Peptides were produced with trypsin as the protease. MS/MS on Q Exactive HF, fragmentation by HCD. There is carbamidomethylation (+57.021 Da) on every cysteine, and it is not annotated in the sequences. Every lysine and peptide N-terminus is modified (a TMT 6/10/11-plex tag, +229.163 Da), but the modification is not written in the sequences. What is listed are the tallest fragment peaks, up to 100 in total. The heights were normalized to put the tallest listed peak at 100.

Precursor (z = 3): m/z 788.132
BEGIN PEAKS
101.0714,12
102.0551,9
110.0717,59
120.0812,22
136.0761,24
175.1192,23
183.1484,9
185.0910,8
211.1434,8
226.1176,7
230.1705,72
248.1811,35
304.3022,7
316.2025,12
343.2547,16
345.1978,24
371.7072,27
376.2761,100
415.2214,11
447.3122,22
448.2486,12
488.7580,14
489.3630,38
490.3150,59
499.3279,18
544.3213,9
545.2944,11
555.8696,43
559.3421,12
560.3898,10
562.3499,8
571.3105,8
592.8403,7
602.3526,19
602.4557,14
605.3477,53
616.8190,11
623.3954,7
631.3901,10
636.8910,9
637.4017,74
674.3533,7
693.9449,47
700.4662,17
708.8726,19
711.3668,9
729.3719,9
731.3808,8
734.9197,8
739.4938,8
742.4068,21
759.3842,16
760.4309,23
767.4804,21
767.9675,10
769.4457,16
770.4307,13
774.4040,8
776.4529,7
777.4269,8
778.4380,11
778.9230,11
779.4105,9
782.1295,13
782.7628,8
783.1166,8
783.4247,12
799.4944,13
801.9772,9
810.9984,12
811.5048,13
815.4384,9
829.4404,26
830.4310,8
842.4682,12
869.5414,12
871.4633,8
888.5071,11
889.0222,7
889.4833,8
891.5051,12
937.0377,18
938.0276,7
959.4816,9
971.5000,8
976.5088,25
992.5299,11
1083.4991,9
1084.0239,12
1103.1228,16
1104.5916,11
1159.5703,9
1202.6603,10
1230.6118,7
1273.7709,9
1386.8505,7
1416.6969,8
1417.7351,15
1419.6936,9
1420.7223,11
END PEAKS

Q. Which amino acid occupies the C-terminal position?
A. Lysine, written K.

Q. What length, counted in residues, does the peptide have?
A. Length: 14 residues.

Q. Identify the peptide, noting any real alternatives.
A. EKPLALYIFSHN(+0.98)NK - high

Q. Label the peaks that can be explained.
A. 102.0551 (imm E), 110.0717 (imm H), 120.0812 (imm F), 136.0761 (imm Y), 183.1484 (int PL-CO), 211.1434 (int PL), 230.1705 (intact tag), 371.7072 (y4++), 376.2761 (y1), 415.2214 (y5++), 488.7580 (y6++), 490.3150 (y2), 499.3279 (b5++), 545.2944 (y7++), 555.8696 (b6++), 605.3477 (y3), 637.4017 (b7++), 693.9449 (b8++), 742.4068 (y4), 767.4804 (b9++), 782.1295 (precursor-H2O+++), 810.9984 (b10++), 811.5048 (b10++ 13C), 829.4404 (y5), 937.0377 (b12++), 959.4816 (y6-NH3), 976.5088 (y6)

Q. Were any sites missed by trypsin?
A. No site was missed.

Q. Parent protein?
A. Aldehyde dehydrogenase family 3 member A2 (Aldh3a2, P30839), residues 356 to 369.